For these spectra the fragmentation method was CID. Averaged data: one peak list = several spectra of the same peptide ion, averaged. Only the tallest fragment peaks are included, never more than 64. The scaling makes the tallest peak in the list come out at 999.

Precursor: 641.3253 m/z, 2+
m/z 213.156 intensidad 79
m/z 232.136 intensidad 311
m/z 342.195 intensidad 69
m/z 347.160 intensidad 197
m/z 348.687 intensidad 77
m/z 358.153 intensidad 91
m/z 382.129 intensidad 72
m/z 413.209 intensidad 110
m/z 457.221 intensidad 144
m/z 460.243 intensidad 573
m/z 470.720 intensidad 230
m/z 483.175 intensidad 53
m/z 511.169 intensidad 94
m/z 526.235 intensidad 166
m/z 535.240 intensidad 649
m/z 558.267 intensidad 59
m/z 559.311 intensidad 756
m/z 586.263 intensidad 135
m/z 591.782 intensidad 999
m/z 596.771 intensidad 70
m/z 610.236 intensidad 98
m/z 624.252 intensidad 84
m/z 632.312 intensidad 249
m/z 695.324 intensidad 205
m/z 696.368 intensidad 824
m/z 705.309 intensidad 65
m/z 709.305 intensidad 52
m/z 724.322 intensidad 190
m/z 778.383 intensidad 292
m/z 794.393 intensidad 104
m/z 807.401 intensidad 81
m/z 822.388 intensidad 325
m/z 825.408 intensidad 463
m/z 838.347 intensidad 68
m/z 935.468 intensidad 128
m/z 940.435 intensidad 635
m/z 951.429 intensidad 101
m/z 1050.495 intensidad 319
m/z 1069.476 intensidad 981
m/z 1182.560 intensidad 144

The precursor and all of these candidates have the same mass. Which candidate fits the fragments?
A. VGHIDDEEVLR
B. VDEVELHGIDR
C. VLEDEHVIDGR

C, VLEDEHVIDGR. Number of matched b and y ions: 2 for A, 4 for B and 21 for C.

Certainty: 99%
Ion assignments: 591.782: y(10)²⁺ | 1069.476: y(9) | 696.368: y(6) | 559.311: y(5) | 535.240: y(9)²⁺ | 940.435: y(8) | 460.243: y(4) | 825.408: y(7) | 822.388: b(7) | 1050.495: b(9) | 232.136: y(2) | 632.312: parent-H2O²⁺ | 470.720: y(8)²⁺ | 347.160: y(3) | 526.235: y(9)-H2O²⁺ | 457.221: b(4) | 1182.560: y(10) | 586.263: b(5) | 935.468: b(8) | 413.209: y(7)²⁺ | 794.393: a(7) | 511.169: int EDEH | 358.153: int LED | 807.401: y(7)-H2O | 213.156: b(2) | 348.687: y(6)²⁺ | 382.129: int DEH | 342.195: b(3) | 705.309: b(6)-H2O | 558.267: a(5)